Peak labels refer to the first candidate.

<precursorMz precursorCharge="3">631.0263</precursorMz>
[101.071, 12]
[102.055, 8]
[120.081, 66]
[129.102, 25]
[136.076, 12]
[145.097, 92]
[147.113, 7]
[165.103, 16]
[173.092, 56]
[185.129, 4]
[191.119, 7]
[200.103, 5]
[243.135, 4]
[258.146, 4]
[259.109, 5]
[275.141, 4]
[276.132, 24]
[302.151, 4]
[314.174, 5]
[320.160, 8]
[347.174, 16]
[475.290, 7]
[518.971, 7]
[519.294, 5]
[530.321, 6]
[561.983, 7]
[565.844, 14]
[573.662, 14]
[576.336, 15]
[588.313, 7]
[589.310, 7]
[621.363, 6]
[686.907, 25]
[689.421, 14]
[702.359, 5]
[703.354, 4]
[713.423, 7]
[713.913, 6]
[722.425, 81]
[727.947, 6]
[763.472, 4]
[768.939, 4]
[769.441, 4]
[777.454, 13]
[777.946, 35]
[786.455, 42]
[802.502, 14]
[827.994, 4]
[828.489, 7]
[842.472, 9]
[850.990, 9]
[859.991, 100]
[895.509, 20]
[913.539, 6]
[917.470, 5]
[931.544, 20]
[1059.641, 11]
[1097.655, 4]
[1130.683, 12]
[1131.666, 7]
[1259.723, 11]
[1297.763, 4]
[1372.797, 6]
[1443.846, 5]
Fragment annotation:
101.071 → immonium Q
102.055 → immonium E
120.081 → immonium F
129.102 → y1-H2O
145.097 → a2
147.113 → y1
173.092 → b2
185.129 → int AL
200.103 → int QA
243.135 → int LE
258.146 → y2-H2O
302.151 → b3-H2O
314.174 → int ALE
320.160 → b3
347.174 → int AFQ
475.290 → y4
530.321 → y9++
565.844 → y10++
573.662 → y15+++
576.336 → y5
621.363 → y11-H2O++
686.907 → y12++
689.421 → y6
713.423 → y13-H2O++
713.913 → y13-NH3++
722.425 → y13++
777.454 → y14-H2O++
777.946 → y14-NH3++
786.455 → y14++
802.502 → y7
850.990 → y15-H2O++
859.991 → y15++
895.509 → y16++
913.539 → y8-H2O
931.544 → y8
1059.641 → y9
1130.683 → y10
1259.723 → y11
1372.797 → y12
1443.846 → y13
Best candidate: TAFQALEAKELLTKAEK
Confidence: 99%
Mods: none; Elemental formula: C85H143N21O27; Intensity explained: 83%; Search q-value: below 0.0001; Neutral mass: 1890.057 Da

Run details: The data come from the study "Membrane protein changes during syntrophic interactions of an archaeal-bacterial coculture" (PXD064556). Species listed for the study: Nitratidesulfovibrio vulgaris str. Hildenborough and Methanococcus maripaludis S2. Experimental condition: treatment: monoculture; material: whole cells; medium: CCMA medium, anaerobic, 37 °C; time: stationary phase. The digest was prepared with trypsin. Spectra were acquired by HCD fragmentation; the instrument was Orbitrap Exploris 480.